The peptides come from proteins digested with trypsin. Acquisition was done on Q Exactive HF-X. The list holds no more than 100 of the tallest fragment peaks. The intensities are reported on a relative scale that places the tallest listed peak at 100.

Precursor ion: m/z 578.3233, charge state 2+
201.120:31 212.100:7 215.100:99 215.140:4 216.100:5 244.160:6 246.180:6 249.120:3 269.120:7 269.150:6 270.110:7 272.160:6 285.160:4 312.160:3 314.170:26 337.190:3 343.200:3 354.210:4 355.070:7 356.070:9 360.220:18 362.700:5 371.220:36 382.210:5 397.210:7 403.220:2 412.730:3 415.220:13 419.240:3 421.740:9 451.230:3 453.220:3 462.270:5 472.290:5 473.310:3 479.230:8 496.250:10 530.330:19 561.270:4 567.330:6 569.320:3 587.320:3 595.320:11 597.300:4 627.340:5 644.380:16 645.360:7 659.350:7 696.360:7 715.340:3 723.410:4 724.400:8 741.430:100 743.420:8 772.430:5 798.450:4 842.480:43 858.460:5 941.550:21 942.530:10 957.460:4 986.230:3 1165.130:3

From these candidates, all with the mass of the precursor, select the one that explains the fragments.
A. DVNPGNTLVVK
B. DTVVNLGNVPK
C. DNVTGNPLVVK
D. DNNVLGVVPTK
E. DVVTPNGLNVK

DVVTPNGLNVK, listed as E. Matched b and y fragment ions: 3 for A, 3 for B, 1 for C, 0 for D and 13 for E.

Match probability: 99%
Ions assigned:
- 215.100: b2
- 246.180: y2
- 314.170: b3
- 343.200: y3-NH3
- 360.220: y3
- 362.700: y7-NH3++
- 371.220: y7++
- 382.210: int. PNGL
- 397.210: b4-H2O
- 412.730: y8-H2O++
- 415.220: b4
- 421.740: y8++
- 462.270: y9-H2O++
- 473.310: y4
- 496.250: int. PNGLN
- 530.330: y5
- 569.320: parent-H2O++
- 595.320: int. PNGLNV
- 627.340: y6-NH3
- 644.380: y6
- 724.400: y7-NH3
- 741.430: y7
- 842.480: y8
- 941.550: y9